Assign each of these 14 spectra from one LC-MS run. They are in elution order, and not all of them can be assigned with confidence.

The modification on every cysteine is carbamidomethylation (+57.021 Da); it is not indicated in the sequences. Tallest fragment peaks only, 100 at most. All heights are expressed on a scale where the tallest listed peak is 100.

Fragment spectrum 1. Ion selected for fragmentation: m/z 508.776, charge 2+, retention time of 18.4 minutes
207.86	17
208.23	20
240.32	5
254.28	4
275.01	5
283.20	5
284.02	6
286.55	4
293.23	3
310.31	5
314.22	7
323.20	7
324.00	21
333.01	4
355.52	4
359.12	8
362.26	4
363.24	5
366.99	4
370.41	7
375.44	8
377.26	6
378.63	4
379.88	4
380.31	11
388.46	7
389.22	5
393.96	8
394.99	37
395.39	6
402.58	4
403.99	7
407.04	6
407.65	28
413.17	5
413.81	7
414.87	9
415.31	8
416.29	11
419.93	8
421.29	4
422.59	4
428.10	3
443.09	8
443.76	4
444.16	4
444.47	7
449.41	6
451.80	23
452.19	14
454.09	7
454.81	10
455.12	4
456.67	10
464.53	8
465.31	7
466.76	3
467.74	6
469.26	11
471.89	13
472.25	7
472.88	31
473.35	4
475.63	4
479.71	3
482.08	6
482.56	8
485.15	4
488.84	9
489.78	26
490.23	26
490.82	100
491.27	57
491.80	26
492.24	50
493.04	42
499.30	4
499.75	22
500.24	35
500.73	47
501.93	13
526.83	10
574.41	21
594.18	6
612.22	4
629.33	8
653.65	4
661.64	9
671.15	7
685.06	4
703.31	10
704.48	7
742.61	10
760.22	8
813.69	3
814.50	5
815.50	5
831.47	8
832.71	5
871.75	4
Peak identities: 388.46 = y3 +IKK | 574.41 = y5 +GE | 703.31 = y6 +E | 831.47 = y7 +Q | 416.29 = y7^2 | 451.80 = y8^2 +A | 314.22 = b3 +NAQ | 629.33 = b6 +EGE | 612.22 = b6-NH3 | 499.75 = parent-H2O^2 | 500.73 = parent-NH3^2
Proposed peptides:
1. NAQEGEIKK	99%
Mods: none
Elemental formula: C42H73N13O16
Residues the ladder does not order: G5-E6, I7-K9

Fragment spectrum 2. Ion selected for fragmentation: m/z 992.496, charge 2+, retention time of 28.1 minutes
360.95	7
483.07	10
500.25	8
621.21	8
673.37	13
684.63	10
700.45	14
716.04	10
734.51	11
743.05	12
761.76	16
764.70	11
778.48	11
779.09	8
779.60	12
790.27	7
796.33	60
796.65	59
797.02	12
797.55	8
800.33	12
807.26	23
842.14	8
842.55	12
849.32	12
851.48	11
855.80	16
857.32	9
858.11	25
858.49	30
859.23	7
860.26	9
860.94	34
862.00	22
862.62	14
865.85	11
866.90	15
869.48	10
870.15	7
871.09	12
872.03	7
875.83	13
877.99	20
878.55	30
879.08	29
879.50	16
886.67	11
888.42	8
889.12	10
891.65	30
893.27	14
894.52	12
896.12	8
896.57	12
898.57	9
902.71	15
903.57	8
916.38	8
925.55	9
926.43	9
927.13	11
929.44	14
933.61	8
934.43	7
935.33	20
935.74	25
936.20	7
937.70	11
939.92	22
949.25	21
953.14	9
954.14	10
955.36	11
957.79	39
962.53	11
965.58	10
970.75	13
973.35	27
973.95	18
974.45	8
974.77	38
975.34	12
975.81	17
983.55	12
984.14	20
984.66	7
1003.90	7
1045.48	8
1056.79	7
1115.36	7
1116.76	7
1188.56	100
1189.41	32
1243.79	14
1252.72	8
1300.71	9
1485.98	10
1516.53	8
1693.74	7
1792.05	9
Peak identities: 796.33 = y7 | 1243.79 = y11 | 1300.71 = y12 +G | 743.05 = y14^2 +PS | 500.25 = b5 | 869.48 = b9 | 1188.56 = b12 +GFD | 778.48 = y7-H2O | 851.48 = b9-H2O | 1693.74 = b17-NH3 | 983.55 = parent-H2O^2 | 1189.41 = b12 13C
Proposed peptides:
1. GTGQRPSGQGFDQHSAVVR	90%
Mods: none
Elemental formula: C82H130N30O28
Residues the ladder does not order: G1-R5, P6-S7, G10-D12, Q13-R19

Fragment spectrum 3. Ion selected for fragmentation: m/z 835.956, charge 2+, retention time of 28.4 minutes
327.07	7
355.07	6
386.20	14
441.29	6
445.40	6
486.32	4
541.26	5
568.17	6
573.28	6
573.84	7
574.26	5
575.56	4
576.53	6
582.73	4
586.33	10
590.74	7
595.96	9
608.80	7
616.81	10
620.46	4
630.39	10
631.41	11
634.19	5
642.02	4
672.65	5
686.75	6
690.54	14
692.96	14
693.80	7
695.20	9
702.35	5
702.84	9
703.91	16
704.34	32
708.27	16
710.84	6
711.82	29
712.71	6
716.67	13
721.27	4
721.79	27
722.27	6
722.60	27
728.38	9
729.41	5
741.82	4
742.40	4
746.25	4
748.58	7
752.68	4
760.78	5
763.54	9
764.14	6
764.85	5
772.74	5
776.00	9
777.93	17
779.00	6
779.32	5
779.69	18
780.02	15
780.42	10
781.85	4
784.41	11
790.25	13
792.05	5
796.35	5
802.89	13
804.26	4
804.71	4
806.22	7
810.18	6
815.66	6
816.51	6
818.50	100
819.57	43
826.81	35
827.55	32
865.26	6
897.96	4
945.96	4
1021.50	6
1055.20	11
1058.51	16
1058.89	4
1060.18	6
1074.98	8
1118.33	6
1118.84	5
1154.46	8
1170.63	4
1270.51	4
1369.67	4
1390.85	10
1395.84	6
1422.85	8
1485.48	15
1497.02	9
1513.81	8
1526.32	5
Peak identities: 630.39 = y5 | 1170.63 = y10 | 1422.85 = y12 +HD | 711.82 = y12^2 | 386.20 = b3 +TFH | 728.38 = b6 +DLN | 1497.02 = b13 | 586.33 = a5 | 826.81 = parent-H2O^2 | 729.41 = b6 13C
Proposed peptides:
1. TFHDLNGKQVEVKR	90%
Mods: none
Elemental formula: C73H119N23O22
Residues the ladder does not order: T1-F2, L5-N6, G7-Q9, V10-K13

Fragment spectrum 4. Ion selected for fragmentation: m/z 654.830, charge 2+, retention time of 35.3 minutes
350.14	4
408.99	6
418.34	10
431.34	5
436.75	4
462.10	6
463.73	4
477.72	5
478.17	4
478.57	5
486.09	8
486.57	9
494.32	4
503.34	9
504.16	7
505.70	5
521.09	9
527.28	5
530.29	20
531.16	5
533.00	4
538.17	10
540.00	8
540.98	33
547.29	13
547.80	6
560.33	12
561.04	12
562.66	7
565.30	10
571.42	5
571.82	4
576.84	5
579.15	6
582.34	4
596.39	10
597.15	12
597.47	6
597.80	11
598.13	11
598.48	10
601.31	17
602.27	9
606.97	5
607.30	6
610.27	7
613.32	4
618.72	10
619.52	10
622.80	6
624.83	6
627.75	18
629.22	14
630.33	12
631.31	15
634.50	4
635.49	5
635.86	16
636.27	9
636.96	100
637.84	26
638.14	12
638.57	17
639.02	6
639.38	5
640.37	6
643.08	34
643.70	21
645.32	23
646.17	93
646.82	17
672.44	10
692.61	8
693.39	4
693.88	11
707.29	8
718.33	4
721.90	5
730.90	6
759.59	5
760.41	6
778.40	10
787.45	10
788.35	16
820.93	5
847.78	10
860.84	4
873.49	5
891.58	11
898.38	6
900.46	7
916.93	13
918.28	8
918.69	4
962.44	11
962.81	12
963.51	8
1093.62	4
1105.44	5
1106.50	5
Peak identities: 418.34 = y4 | 760.41 = y7 +VKD | 962.44 = y9 +DS | 1093.62 = y10 +M | 547.29 = y10^2 | 597.80 = y11^2 +T | 462.10 = b4 | 891.58 = b8 | 1105.44 = b10 +TL | 631.31 = b6-NH3 | 646.17 = parent-H2O^2
Proposed peptides:
1. NTMDSVKDTLGK	99%
Mods: none
Elemental formula: C53H93N15O21S
Residues the ladder does not order: V6-D8, T9-L10, G11-K12

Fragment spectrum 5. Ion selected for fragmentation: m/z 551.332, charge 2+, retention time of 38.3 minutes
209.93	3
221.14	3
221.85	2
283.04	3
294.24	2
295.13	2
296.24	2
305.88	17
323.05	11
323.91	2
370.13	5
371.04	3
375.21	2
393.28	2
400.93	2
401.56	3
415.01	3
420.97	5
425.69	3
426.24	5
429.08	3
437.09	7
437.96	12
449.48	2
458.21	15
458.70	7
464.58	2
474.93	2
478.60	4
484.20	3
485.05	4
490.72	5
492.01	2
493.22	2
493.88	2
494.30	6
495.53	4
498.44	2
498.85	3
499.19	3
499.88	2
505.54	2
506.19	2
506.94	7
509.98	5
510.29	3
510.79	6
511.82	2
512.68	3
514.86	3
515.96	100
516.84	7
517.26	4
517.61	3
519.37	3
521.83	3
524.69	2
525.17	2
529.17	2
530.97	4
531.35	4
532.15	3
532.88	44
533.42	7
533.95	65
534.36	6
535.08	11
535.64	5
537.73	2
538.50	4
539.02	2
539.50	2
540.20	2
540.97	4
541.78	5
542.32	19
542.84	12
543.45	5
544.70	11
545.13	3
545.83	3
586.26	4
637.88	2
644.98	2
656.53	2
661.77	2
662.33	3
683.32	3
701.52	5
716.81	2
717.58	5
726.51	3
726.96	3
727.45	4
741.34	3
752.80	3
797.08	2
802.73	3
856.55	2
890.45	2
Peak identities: 458.21 = y4 | 701.52 = y6 +DK | 515.96 = y9^2 +DLT | 323.05 = b6^2 | 856.55 = b8 +LV | 542.32 = parent-H2O^2
Proposed peptides:
1. ADLTDKLVVK	45%
2. PFRRVALDK	20%
3. other	35%

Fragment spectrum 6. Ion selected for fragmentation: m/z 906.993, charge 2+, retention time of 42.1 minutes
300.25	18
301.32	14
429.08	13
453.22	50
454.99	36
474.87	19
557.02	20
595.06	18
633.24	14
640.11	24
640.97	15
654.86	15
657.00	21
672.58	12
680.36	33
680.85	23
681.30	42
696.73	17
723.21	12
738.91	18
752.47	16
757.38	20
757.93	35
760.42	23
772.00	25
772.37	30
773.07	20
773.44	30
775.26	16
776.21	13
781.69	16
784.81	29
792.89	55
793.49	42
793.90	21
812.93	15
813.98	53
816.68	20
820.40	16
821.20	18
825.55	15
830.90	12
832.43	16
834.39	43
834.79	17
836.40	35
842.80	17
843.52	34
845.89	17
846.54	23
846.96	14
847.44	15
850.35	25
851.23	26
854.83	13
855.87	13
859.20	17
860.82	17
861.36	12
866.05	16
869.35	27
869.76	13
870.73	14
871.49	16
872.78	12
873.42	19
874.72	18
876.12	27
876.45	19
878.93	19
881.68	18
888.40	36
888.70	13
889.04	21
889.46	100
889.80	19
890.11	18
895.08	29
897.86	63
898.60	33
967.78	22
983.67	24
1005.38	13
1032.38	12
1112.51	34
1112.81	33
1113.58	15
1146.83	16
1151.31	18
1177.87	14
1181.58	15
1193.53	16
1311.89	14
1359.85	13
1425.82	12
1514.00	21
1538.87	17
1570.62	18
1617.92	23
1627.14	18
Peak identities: 846.54 = y8 | 1112.51 = y10 +HE | 557.02 = y10^2 | 1311.89 = y12 +AK | 757.38 = y14^2 +SD | 813.98 = y15^2 +I | 300.25 = b3 +SVI | 1181.58 = b11 | 820.40 = b8-H2O | 897.86 = parent-H2O^2
Proposed peptides:
1. SVISDAKHETLSGVLEK	90%
Mods: none
Elemental formula: C78H133N21O28
Residues the ladder does not order: S1-V2, S4-D5, A6-K7, H8-E9, T10-L11, S12-K17

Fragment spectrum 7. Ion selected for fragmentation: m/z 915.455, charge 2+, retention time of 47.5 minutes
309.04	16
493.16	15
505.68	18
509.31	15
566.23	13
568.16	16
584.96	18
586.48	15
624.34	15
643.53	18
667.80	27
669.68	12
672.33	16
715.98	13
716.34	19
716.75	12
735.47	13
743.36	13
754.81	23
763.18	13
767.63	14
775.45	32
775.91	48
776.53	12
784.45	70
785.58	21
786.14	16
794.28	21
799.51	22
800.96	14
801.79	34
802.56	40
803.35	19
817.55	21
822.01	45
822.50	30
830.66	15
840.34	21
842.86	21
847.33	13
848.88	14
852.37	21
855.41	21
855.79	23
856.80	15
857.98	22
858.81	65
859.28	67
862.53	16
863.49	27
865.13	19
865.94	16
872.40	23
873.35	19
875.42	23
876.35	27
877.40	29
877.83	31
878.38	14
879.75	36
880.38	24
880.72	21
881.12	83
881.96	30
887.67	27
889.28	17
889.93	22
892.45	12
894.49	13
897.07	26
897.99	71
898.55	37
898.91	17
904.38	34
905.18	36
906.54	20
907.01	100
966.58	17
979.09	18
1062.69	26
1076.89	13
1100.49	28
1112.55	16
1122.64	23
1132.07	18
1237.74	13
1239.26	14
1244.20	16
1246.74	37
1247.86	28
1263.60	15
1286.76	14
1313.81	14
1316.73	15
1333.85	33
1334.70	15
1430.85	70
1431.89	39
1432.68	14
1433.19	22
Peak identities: 1246.74 = y12 | 1333.85 = y13 +S | 1430.85 = y14 +P | 715.98 = y14^2 | 784.45 = y15^2 +H | 794.28 = b7 | 566.23 = b5-H2O | 906.54 = parent-H2O^2 | 1247.86 = y12 13C | 1334.70 = y13 13C | 1431.89 = y14 13C
Proposed peptides:
1. FDHPSPLASGGIFQNSR	98%
Mods: none
Elemental formula: C81H120N24O25
Residues the ladder does not order: F1-D2, P6-L7, A8-R17

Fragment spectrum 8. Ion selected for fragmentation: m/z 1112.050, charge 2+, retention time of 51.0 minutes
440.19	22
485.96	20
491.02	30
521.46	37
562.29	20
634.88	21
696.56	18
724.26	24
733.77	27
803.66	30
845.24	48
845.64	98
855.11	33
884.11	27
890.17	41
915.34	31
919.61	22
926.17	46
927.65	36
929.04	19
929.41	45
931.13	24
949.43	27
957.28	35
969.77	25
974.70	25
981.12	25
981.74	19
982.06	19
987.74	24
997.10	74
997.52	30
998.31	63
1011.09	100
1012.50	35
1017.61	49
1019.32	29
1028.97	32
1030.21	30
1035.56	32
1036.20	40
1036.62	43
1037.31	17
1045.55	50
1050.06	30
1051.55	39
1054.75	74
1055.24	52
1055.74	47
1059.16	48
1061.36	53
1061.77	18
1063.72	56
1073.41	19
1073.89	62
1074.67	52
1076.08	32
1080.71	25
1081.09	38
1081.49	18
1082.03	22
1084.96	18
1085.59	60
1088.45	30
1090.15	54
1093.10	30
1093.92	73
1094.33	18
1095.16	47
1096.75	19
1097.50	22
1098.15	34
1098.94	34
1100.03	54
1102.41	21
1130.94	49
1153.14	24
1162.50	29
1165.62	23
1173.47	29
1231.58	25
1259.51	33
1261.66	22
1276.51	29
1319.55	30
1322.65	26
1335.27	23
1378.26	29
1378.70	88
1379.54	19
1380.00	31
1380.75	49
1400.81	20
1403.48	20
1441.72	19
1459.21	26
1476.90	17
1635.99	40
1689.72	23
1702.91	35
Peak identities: 521.46 = y5 | 845.64 = y8 +PNL | 974.70 = y9 +E | 1061.36 = y10 +S | 1276.51 = y12 +SQ | 1635.99 = y16 | 927.65 = y18^2 +AF | 1012.50 = y20^2 +VA | 1162.50 = b12 | 1378.70 = b14 +SE | 1702.91 = b17 +PNL | 929.41 = b10-H2O | 1231.58 = b13-H2O | 1379.54 = b14 13C
Proposed peptides:
1. AQVAAFSGQSSQSEPNLGFAAR	90%
Mods: none
Elemental formula: C95H147N29O33
Residues the ladder does not order: A1-Q2, V3-A4, A5-F6, S7-S10, S11-Q12, P15-L17, G18-R22

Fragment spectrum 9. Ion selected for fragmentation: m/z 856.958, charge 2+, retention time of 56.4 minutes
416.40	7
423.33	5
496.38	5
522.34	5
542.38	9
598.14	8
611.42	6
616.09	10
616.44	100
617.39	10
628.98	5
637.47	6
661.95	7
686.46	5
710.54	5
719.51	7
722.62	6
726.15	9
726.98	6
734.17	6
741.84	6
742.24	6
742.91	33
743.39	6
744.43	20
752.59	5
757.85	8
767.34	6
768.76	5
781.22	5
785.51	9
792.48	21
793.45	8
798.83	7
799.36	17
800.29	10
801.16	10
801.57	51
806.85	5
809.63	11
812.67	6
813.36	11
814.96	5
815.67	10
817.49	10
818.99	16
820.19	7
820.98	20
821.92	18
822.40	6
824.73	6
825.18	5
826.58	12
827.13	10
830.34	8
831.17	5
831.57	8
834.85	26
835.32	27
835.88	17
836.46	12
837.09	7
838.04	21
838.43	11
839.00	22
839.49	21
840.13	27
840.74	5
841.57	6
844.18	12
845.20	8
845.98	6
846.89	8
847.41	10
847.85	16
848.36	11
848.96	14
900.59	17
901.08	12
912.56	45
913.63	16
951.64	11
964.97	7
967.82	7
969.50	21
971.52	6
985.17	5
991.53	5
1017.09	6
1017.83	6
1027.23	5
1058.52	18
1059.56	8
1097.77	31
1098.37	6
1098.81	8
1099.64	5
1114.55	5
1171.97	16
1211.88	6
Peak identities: 616.44 = y5 | 744.43 = y6 +Q | 801.57 = y7 +G | 900.59 = y8 +V | 971.52 = y9 +A | 1058.52 = y10 +S | 542.38 = b5 | 813.36 = b8 +ISA | 912.56 = b9 +V | 969.50 = b10 +G | 1097.77 = b11 +Q | 637.47 = b6-H2O | 951.64 = b10-H2O | 848.36 = parent-H2O^2 | 617.39 = y5 13C | 913.63 = b9 13C | 1059.56 = y10 13C
Proposed peptides:
1. EADIIISAVGQPNMVR	99%
Mods: none
Elemental formula: C73H125N21O24S
Residues the ladder does not order: E1-I5, P12-R16

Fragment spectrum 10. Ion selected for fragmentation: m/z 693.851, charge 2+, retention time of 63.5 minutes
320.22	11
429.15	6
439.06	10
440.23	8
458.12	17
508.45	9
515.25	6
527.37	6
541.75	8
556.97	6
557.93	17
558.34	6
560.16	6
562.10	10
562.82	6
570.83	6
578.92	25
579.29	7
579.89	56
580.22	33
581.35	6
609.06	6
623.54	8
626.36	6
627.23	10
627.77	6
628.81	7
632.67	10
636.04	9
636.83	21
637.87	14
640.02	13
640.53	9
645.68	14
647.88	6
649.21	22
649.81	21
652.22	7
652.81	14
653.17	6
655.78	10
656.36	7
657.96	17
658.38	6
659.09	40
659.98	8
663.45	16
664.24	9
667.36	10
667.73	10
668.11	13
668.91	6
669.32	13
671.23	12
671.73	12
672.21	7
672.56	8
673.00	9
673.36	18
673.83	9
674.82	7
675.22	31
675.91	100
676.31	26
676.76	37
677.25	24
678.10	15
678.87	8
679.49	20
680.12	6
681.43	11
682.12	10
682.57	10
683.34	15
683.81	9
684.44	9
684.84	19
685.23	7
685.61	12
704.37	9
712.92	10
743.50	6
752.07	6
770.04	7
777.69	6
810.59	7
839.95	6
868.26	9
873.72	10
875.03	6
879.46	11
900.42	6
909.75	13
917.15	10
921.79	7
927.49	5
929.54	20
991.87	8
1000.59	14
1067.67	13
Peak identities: 320.22 = y3 +PFG | 508.45 = y5 +ST | 704.37 = y7 +PV | 929.54 = y10 +GPA | 1000.59 = y11 +A | 458.12 = b5 | 515.25 = b6 +G | 683.34 = b8 +PA | 879.46 = b10 +PV | 1067.67 = b12 +ST | 684.84 = parent-H2O^2
Proposed peptides:
1. SDALAGPAPVSTPFG	90%
Mods: none
Elemental formula: C62H95N15O21
Residues the ladder does not order: S1-L4, P7-A8, P9-V10, S11-T12, P13-G15

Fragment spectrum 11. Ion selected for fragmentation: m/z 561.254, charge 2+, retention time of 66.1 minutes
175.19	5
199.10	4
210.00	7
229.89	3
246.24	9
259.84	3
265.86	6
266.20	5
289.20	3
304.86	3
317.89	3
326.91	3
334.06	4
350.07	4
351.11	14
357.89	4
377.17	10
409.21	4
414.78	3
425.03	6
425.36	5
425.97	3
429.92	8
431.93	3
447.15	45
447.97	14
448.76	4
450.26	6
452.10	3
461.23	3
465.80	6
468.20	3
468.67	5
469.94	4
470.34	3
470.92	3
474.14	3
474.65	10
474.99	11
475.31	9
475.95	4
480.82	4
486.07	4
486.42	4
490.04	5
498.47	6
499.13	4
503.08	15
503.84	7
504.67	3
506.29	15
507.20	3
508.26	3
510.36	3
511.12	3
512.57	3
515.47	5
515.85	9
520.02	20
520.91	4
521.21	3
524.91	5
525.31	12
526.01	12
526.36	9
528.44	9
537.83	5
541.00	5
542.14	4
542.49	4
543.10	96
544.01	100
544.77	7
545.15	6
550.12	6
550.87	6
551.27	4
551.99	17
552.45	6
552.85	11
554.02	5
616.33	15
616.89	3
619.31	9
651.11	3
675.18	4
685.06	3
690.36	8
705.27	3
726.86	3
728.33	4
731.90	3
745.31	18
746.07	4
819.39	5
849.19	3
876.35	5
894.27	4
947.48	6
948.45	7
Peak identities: 175.19 = y1 +R | 246.24 = y2 +A | 377.17 = y3 +M | 506.29 = y4 +E | 619.31 = y5 +L | 690.36 = y6 +A | 819.39 = y7 +E | 948.45 = y8 +E | 474.99 = y8^2 | 503.08 = b4 | 616.33 = b5 +L | 745.31 = b6 +E | 876.35 = b7 +M | 947.48 = b8 +A | 507.20 = y4 13C
Proposed peptides:
1. [Acetyl]-MEEALEMAR	99%
Mods: acetylation on the N-terminus
Elemental formula: C45H76N12O17S2
Residues the ladder does not order: none

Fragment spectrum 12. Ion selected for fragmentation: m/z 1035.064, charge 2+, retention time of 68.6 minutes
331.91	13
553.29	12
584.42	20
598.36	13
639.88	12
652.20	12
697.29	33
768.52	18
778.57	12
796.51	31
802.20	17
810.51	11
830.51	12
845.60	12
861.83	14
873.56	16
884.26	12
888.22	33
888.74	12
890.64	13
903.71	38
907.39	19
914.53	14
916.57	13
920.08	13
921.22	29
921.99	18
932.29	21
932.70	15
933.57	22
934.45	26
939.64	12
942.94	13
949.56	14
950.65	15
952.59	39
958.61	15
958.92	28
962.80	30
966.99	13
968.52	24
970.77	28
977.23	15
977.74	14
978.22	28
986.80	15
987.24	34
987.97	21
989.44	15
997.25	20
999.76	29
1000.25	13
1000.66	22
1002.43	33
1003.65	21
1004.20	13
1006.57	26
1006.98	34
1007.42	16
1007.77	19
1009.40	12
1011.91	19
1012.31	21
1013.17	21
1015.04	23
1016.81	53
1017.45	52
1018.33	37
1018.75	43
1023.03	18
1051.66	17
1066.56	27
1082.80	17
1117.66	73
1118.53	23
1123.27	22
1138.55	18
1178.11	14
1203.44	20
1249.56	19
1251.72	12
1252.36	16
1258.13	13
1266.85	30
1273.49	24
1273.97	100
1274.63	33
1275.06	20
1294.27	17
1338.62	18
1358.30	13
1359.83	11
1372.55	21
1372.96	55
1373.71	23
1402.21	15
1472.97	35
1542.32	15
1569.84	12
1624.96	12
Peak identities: 1018.75 = y9 | 1117.66 = y10 +V | 1273.97 = y12 +GV | 1372.96 = y13 +V | 999.76 = y19^2 | 598.36 = b6 | 697.29 = b7 +V | 796.51 = b8 +V | 952.59 = b10 +GV | 1051.66 = b11 +V | 1138.55 = b12 +S | 1624.96 = b16 | 778.57 = b8-H2O | 768.52 = a8 | 914.53 = y8-NH3 or y17^2 | 1118.53 = y10 13C
Proposed peptides:
1. ALGDQLVVGVVSDEEIIANK	99%
Mods: none
Elemental formula: C90H153N23O32
Residues the ladder does not order: L2-L6, G9-V10, D13-I16, I17-K20

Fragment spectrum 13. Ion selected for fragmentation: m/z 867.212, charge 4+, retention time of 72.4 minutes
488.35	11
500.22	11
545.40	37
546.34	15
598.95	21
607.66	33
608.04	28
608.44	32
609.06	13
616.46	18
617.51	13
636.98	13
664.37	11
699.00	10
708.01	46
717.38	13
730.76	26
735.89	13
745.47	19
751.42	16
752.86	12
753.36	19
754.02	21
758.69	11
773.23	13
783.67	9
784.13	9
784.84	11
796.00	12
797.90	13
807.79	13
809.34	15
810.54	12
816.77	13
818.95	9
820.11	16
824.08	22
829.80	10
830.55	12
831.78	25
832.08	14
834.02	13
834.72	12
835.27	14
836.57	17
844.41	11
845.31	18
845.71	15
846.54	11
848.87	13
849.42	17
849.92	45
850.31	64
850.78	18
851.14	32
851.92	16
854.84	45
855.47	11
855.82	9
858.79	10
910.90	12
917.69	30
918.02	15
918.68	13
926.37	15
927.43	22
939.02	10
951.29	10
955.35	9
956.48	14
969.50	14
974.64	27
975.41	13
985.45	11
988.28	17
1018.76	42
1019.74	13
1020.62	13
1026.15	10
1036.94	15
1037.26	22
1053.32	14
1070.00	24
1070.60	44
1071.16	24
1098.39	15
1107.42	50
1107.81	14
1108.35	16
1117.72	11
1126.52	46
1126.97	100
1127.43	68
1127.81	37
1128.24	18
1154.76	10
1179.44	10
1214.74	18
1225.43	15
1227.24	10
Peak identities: 488.35 = y4 | 545.40 = y5 +G | 616.46 = y6 +A | 830.55 = y8 +DV | 917.69 = y9 +S | 1018.76 = y10 +T | 1117.72 = y11 +V | 1214.74 = y12 +P | 955.35 = b18^2 | 1126.97 = b21^2 +TEL | 546.34 = y5 13C | 1019.74 = y10 13C
Proposed peptides:
1. EGDAIKEGQVIGYLHQLGTELPVTSDVAGEVLK	99%
Mods: none
Elemental formula: C153H249N39O52
Residues the ladder does not order: E1-G18, T19-L21, D26-V27, E30-K33

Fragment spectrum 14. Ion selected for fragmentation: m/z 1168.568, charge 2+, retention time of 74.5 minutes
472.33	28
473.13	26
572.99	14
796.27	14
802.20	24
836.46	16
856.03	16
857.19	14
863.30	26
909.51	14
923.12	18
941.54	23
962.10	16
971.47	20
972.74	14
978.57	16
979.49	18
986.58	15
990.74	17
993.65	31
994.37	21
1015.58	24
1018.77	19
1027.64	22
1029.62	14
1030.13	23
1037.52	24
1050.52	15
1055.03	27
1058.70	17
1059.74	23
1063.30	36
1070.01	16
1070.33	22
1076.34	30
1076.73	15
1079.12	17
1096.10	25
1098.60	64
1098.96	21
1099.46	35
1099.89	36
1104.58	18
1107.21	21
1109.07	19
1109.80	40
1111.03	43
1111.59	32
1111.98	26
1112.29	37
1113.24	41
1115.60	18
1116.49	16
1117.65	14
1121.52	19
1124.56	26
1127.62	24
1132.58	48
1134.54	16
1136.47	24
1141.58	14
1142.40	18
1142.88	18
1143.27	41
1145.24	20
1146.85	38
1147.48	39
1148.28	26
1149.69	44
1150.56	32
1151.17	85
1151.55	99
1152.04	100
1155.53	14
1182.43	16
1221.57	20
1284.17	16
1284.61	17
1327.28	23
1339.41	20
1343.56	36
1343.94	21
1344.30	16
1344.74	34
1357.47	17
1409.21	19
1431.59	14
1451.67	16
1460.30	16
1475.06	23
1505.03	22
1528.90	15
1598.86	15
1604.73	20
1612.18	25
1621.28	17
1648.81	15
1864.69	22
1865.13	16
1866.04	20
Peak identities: 472.33 = y4 | 993.65 = y8 | 1149.69 = y10 +GV | 1343.56 = b13 | 1098.60 = b10-H2O | 1150.56 = y10 13C
Proposed peptides:
1. [Acetyl]-METEAVVNTVAGVDCFVSLPR	90%
Mods: acetylation on the N-terminus
Elemental formula: C100H162N26O34S2
Residues the ladder does not order: M1-A11, G12-V13, D14-V17, S18-R21

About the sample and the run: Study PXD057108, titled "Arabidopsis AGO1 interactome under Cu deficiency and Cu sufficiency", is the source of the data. The sample originates from Arabidopsis thaliana. The study searches for proteins interacting with ARGONAUTE 1 (AGO1) in Arabidopsis seedlings grown under copper deficiency or copper sufficiency. Twin-Strep-tagged AGO1 complexes from independent transgenic lines were affinity purified and identified by tandem MS, with a TST-GFP line as a control for nonspecific binding. Seedlings grown 12 days on Cu-sufficient or Cu-deficient plates; TST-AGO1 complexes purified on Strep-Tactin XT; short SDS-PAGE, in-gel trypsin digestion, C18 desalting; nanoLC C18 60 min gradient, Orbitrap Fusion positive DDA Top50 with CID ion-trap MS/MS. Experimental condition: strain: Col-0; material: seedlings; time: 12 days growth; extract: Strep-Tactin affinity purification of TST-AGO1 complexes. Digestion protease: trypsin. Spectra from Orbitrap Fusion, fragmentation method CID. Fragments were measured at unit resolution, so match them within 0.5 m/z.